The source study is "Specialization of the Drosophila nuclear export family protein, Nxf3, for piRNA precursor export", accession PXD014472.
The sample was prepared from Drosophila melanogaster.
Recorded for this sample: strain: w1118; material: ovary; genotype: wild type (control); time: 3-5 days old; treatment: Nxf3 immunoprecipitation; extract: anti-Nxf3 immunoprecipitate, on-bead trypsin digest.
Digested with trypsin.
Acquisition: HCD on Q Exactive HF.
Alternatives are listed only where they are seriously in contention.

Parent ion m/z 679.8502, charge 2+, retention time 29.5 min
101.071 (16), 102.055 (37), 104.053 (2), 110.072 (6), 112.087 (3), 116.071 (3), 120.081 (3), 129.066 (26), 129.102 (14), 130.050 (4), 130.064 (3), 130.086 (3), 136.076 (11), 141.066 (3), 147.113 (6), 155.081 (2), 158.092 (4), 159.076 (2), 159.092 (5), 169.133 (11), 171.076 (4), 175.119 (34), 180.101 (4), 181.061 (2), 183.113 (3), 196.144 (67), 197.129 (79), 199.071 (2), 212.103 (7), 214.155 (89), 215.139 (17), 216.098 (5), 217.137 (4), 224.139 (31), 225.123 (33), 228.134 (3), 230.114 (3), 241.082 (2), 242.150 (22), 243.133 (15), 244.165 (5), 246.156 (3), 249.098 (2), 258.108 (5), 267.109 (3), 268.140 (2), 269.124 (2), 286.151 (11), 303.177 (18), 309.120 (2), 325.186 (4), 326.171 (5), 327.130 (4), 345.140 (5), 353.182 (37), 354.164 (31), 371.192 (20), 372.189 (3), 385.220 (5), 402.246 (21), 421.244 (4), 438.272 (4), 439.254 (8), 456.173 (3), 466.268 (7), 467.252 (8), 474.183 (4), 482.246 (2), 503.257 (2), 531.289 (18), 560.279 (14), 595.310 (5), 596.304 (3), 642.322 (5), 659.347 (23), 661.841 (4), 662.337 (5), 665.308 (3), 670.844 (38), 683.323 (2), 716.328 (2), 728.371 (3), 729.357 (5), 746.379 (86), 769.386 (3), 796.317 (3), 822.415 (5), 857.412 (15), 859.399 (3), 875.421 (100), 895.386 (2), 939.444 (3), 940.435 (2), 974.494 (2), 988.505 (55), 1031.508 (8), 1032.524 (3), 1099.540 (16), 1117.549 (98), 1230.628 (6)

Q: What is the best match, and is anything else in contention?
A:
  QIEIESQEVQR: confident, 99%

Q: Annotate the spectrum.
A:
  101.07 a1
  102.06 imm. E
  112.09 imm. R-NH3
  158.09 y1-NH3
  175.12 y1
  214.16 a2
  215.14 int. IE-CO
  216.10 int. SQ
  224.14 b2-H2O
  225.12 b2-NH3
  228.13 int. VQ
  230.11 int. QE-CO
  242.15 b2
  243.13 int. IE
  258.11 int. QE
  286.15 y2-NH3
  303.18 y2
  327.13 int. ESQ-H2O
  345.14 int. ESQ
  353.18 b3-H2O
  354.16 b3-NH3
  371.19 b3
  385.22 y3-NH3
  402.25 y3
  466.27 b4-H2O
  467.25 b4-NH3
  474.18 int. ESQE
  531.29 y4
  595.31 b5-H2O
  642.32 y5-NH3
  659.35 y5
  670.84 precursor-H2O 2+
  683.32 b6-NH3
  728.37 y6-H2O
  729.36 y6-NH3
  746.38 y6
  857.41 y7-H2O
  875.42 y7
  939.44 b8-H2O
  940.44 b8-NH3
  988.51 y8
  1099.54 y9-H2O
  1117.55 y9
  1230.63 y10

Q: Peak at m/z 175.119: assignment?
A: At m/z 175.119: y1, corresponding to the last residue (R), charge 1+.

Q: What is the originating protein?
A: Flotillin-2 (Flo2, O61492), residues 280 to 290.

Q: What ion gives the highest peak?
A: The ion at m/z 875.421 is y7, corresponding to the last 7 residues (ESQEVQR), charge 1+.